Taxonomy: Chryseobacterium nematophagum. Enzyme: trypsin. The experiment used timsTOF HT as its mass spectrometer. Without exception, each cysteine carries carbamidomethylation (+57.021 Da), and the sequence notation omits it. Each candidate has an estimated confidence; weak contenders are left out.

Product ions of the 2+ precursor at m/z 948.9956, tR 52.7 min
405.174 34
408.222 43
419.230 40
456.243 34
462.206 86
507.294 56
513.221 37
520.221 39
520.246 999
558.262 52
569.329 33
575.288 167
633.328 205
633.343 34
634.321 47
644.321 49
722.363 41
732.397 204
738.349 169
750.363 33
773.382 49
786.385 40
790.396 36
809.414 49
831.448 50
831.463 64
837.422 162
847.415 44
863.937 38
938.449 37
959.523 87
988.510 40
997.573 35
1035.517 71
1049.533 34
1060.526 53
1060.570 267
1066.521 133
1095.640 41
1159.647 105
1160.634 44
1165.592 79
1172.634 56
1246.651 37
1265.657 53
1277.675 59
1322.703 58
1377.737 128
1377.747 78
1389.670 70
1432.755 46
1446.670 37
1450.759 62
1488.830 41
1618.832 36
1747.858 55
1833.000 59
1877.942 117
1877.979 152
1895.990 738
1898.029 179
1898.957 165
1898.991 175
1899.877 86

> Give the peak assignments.
m/z 520.246: y4
m/z 633.328: y5
m/z 732.397: y6
m/z 831.463: y7
m/z 959.523: y8
m/z 1060.570: y9
m/z 1159.647: y10
m/z 1322.703: y11
m/z 1450.759: y12
m/z 790.396: y13 2+
m/z 863.937: y14 2+
m/z 575.288: b5
m/z 738.349: b6
m/z 837.422: b7
m/z 938.449: b8
m/z 1066.521: b9
m/z 1165.592: b10
m/z 1377.737: b12
m/z 405.174: y3-H2O
m/z 456.243: y4-CH4SO
m/z 569.329: y5-CH4SO
m/z 1095.640: y10-CH4SO
m/z 1432.755: y12-H2O
m/z 558.262: b5-NH3
m/z 1246.651: b11-H2O
m/z 809.414: a7

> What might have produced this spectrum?
LGFEQYVTQVVIPM(ox)EK
ID confidence: near certain, 99%